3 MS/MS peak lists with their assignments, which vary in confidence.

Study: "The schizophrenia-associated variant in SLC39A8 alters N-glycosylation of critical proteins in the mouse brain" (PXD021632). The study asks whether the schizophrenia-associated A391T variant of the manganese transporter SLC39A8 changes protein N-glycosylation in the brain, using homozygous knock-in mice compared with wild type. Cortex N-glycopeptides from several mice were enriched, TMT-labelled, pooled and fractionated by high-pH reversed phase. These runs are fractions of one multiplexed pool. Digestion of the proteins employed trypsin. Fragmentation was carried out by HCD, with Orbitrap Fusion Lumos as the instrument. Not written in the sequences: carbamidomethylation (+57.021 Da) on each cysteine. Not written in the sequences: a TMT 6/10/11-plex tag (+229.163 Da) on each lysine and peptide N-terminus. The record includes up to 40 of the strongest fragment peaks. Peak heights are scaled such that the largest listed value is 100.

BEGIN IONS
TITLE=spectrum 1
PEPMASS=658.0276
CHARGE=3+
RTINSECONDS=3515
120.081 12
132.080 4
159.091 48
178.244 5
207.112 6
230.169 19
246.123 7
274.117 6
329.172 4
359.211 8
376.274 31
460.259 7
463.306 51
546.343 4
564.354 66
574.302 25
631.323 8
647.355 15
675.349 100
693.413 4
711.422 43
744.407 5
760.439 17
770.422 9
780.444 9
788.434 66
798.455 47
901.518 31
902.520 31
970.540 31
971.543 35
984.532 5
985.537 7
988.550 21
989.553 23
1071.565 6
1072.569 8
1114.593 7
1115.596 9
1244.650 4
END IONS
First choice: ETNTILSWSFTSK - secure, 99%
Peaks accounted for: 120.081 is imm. F | 159.091 is imm. W | 230.169 is tag ion | 246.123 is int SW-CO | 274.117 is int SW | 359.211 is b1 | 376.274 is y1 | 460.259 is b2 | 463.306 is y2 | 546.343 is y3-H2O | 564.354 is y3 | 574.302 is b3 | 647.355 is a4 | 675.349 is b4 | 693.413 is y4-H2O | 711.422 is y4 | 760.439 is a5 | 770.422 is b5-H2O | 780.444 is y5-H2O | 788.434 is b5 | 798.455 is y5 | 901.518 is b6 | 902.520 is b6 M+1 | 970.540 is b7-H2O | 971.543 is b7-H2O M+1 | 984.532 is y6 | 988.550 is b7 | 989.553 is b7 M+1 | 1071.565 is y7

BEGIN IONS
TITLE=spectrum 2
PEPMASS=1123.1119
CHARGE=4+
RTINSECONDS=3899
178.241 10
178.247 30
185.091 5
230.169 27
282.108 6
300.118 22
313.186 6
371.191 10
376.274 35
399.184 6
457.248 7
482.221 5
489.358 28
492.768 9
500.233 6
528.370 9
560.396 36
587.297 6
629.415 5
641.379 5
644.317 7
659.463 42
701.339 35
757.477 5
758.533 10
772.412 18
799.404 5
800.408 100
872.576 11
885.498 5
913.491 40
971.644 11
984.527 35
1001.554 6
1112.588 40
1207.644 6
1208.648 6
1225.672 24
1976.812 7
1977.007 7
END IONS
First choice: NNEGGVIAQLPSDVTSFN[+0.9840]QTGLKPGEEYIVNVVALK - uncertain, 55% / NNEGGVIAQLPSDVTSFNQTGLKPGEEYIVNVVALK isolated at M+1 - outside chance, 20% / NNEGGVIAQLPSDVTSFNQ[+0.9840]TGLKPGEEYIVNVVALK - outside chance, 15%
Peaks accounted for (top candidate): 185.091 is int PS | 230.169 is tag ion | 282.108 is int PSD-H2O | 300.118 is int PSD | 313.186 is int IAQ | 376.274 is y1 | 399.184 is int PSDV | 489.358 is y2 | 500.233 is int PSDVT | 528.370 is int GLK | 560.396 is y3 | 587.297 is b3 | 629.415 is int TGLK | 641.379 is int KPGE | 644.317 is b4 | 659.463 is y4 | 701.339 is b5 | 758.533 is y5 | 772.412 is a6 | 800.408 is b6 | 872.576 is y6 | 885.498 is a7 | 913.491 is b7 | 971.644 is y7 | 984.527 is b8 | 1112.588 is b9 | 1208.648 is b10-NH3 | 1225.672 is b10

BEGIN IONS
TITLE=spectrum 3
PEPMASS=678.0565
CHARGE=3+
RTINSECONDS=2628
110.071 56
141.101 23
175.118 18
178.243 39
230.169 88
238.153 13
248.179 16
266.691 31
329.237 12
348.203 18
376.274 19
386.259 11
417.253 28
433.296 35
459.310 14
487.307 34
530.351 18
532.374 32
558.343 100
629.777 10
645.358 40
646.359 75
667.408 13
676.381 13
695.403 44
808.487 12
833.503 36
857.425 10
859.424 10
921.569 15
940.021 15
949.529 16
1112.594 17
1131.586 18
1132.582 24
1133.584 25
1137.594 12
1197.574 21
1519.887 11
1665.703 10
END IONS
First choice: VGTAHIIYN[+0.9840]SVDKR - probable, 90%
Peaks accounted for: 110.071 is imm. H | 175.118 is y1 | 230.169 is tag ion | 266.691 is y2++ | 329.237 is b1 | 348.203 is b5++ | 386.259 is b2 | 417.253 is y5++ | 459.310 is a3 | 487.307 is b3 | 530.351 is a4 | 532.374 is y2 | 558.343 is b4 | 667.408 is a5 | 695.403 is b5 | 808.487 is b6 | 833.503 is y5 | 921.569 is b7